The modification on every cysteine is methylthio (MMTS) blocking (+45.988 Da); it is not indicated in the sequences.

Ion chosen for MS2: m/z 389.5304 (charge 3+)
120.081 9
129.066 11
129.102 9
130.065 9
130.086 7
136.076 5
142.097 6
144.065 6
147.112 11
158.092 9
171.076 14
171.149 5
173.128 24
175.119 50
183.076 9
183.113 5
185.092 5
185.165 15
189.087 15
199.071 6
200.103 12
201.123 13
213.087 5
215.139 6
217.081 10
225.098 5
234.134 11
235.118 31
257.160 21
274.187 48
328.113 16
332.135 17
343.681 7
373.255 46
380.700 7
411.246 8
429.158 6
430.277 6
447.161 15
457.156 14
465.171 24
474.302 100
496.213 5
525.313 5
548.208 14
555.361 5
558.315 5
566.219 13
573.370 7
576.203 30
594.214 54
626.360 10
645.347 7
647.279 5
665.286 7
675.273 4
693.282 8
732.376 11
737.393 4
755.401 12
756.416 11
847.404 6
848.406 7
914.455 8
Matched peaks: 175.119 [y1 +R], 274.187 [y2 +V], 373.255 [y3 +V], 474.302 [y4 +T], 573.370 [y5 +V], 235.118 [b2 +HP], 465.171 [b4 +DD], 594.214 [b5 +E], 693.282 [b6 +V], 158.092 [y1-NH3], 257.160 [y2-NH3], 555.361 [y5-H2O], 914.455 [y8-H2O], 332.135 [b3-H2O], 447.161 [b4-H2O], 576.203 [b5-H2O], 675.273 [b6-H2O], 566.219 [a5], 665.286 [a6], 173.128 [int(VT-CO)], 183.113 [int(VT-H2O)], 185.092 [int(PD-CO)], 201.123 [int(VT)], 213.087 [int(PD)], 328.113 [int(PDD)], 457.156 [int(PDDE)]
Likeliest peptide: HPDDEVTVVR, 99%
Monoisotopic mass: 1165.5728 Da
Precursor error: -2.9 ppm
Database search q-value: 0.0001
Source protein: LysM domain-containing protein (AXG93_4448s1050, A0A176VD03)
Organism: Marchantia polymorpha
Order not shown by the fragments: H1-P2
Looks chimeric with: TDTDSSFHVR (3+, m/z 388.85): 217.081 [b2], 411.246 [y3], 558.315 [y4], 645.347 [y5], 732.376 [y6], 847.404 [y7]

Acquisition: The sample under study is from Marchantia polymorpha. Enzyme used for proteolysis: trypsin. Fragmentation by HCD; spectra measured on Orbitrap Exploris 480.